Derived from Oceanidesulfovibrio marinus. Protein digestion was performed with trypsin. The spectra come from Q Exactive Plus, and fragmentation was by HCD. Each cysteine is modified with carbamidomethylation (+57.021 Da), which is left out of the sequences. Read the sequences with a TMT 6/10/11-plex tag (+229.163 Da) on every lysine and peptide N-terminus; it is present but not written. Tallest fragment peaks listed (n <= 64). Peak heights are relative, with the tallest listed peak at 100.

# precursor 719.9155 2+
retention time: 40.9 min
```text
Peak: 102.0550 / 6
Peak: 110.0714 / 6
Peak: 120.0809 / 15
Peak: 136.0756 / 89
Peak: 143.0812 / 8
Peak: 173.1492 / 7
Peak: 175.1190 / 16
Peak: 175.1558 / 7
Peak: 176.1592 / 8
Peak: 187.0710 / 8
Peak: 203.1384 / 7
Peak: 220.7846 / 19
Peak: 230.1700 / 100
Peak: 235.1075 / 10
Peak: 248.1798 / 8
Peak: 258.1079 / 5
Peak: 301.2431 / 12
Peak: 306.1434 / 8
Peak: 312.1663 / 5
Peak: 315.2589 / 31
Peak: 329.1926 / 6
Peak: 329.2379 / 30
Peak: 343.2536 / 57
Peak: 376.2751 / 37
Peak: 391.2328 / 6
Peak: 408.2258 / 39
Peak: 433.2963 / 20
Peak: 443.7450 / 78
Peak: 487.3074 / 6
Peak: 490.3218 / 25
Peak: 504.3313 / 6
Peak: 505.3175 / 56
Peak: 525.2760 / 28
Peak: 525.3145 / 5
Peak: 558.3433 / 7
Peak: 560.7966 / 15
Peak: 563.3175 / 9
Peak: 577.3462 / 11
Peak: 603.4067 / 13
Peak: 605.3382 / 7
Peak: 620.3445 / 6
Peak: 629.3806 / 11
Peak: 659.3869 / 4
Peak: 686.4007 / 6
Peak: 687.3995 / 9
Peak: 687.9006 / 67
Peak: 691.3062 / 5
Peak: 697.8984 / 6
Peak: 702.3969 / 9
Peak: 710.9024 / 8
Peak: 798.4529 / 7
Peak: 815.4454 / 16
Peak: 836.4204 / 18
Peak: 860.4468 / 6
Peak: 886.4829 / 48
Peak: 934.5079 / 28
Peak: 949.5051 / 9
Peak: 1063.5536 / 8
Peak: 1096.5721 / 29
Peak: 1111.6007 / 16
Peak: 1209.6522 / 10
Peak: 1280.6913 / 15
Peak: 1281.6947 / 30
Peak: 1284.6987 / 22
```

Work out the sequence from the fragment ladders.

Precursor neutral mass is 1437.816 Da (m/z 719.9155, charge state 2+).

From a start of water plus a proton (19.018), the y ions read from the C-terminal end:
y1 376.2751: +357.2573 = K(+229.16)
y2 505.3175: +129.0424 = E
y3 620.3445: +115.0270 = D
y5 836.4204: +216.0759 = tentatively D + T, or E + S, order unknown
y6 949.5051: +113.0847 = L/I
y7 1096.5721: +147.0670 = F
Difference between MH+ and the last y ion: 342.25 = L/I with the terminal +229.16

b series (read from the N-terminus; start 1.007, a proton):
b1 343.2536: +342.2463 = L/I with the terminal +229.16
b2 490.3218: +147.0682 = F
b3 603.4067: +113.0849 = L/I
b 934.5079: +331.1012 = an unread stretch
b 1063.5536: +129.0457 = E
Remainder from the last b ion to MH+ minus water: 357.26 = K(+229.16)

Reading, N- to C-terminus: LFL<216.0759>DEK (unresolved stretches are given as masses). Mass does not tell L from I, so L stands for either.

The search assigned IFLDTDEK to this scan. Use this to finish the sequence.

- DT: calculated 216.075, observed 216.0759
Peptide mass: 1437.812 Da (calculated).

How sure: 0.99
What each peak is:
- 102.0550: E immonium
- 120.0809: F immonium
- 230.1700: cleaved tag
- 315.2589: a1
- 343.2536: b1
- 376.2751: y1
- 487.3074: y2-H2O
- 490.3218: b2
- 505.3175: y2
- 603.4067: b3
- 620.3445: y3
- 710.9024: prec-H2O++
- 836.4204: y5
- 934.5079: b6
- 949.5051: y6
- 1063.5536: b7
- 1096.5721: y7